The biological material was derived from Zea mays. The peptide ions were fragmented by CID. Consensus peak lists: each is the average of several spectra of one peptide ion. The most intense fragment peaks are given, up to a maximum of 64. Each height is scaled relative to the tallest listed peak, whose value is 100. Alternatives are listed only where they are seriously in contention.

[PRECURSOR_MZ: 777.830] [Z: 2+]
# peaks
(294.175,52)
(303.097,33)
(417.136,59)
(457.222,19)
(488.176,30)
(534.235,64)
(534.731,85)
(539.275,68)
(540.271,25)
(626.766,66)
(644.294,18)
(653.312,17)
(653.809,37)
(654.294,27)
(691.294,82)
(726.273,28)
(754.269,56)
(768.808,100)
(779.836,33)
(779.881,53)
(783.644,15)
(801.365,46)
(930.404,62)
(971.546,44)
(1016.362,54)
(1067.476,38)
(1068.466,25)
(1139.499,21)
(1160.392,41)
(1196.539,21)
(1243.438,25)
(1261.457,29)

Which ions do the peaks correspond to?
m/z 294.175: y2 +FK
m/z 539.275: y5 +GST
m/z 654.294: y6 +D
m/z 801.365: y7 +F
m/z 930.404: y8 +E
m/z 1067.476: y9 +H
m/z 534.235: y9(2+)
m/z 626.766: y12(2+) +GGA
m/z 691.294: y13(2+) +E
m/z 303.097: b2 +(ac)-ME
m/z 417.136: b4 +GG
m/z 488.176: b5 +A
m/z 754.269: b7 +HE
m/z 1016.362: b9 +FD
m/z 1261.457: b12 +GST
m/z 1243.438: b12-18
m/z 726.273: a7
m/z 768.808: precursor-18(2+)
m/z 534.731: y9(2+) 13C
m/z 540.271: y5 13C
m/z 1068.466: y9 13C

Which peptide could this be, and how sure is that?
(ac)-MEGGAHEFDGSTFK
Confidence in the match: near certain, 99%

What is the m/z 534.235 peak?
The ion observed at m/z 534.235 is y9(2+). It represents the last 9 residues (HEFDGSTFK), charge 2+.

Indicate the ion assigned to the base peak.
m/z 768.808 is assigned as precursor-18(2+), that is, the whole peptide after loss of water.

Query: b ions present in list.
b2, b4, b5, b7, b9 and b12.

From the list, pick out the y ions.
y2, y5, y6, y7, y8, y9, y12 and y13.